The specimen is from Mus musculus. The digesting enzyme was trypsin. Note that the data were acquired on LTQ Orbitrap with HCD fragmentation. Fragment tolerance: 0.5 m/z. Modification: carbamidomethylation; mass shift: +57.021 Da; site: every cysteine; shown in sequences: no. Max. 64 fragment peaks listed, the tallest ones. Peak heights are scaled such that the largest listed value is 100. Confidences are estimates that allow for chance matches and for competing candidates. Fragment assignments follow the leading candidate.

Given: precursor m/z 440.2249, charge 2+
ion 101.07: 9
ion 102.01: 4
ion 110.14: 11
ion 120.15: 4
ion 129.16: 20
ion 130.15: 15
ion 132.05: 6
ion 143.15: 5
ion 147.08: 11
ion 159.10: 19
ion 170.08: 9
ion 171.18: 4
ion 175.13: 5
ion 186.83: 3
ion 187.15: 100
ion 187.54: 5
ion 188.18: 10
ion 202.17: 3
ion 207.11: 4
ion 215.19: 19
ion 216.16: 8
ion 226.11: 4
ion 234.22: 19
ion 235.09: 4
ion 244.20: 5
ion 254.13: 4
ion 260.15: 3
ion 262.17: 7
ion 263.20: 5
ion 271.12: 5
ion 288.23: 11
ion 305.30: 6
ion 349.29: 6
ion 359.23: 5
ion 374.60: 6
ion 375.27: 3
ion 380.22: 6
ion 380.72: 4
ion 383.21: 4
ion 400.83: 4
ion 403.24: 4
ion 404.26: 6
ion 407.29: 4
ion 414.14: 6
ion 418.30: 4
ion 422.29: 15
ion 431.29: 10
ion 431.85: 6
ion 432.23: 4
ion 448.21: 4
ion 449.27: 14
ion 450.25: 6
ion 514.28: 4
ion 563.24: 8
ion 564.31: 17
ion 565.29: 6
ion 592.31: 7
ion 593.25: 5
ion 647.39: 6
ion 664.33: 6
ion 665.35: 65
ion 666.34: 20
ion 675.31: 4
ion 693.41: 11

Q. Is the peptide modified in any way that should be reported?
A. No modification to report.

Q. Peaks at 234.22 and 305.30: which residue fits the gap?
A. Observed 71.08, residue mass 71.04, matched to alanine (A).

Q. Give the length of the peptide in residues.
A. Its length is 9 residues.

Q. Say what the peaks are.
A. 147.08 y1+, 234.22 y2+, 305.30 y3+, 449.27 y5+, 564.31 y6+, 665.35 y7+, 215.19 b2+, 129.16 y1-H2O+, 375.27 y4-NH3+, 647.39 y7-H2O+, 187.15 a2+, 288.23 a3+ or y3-NH3+, 450.25 y5+ isotope, 565.29 y6+ isotope, 666.34 y7+ isotope

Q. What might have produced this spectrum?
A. TLTDGSASK
Reliability: high, 99%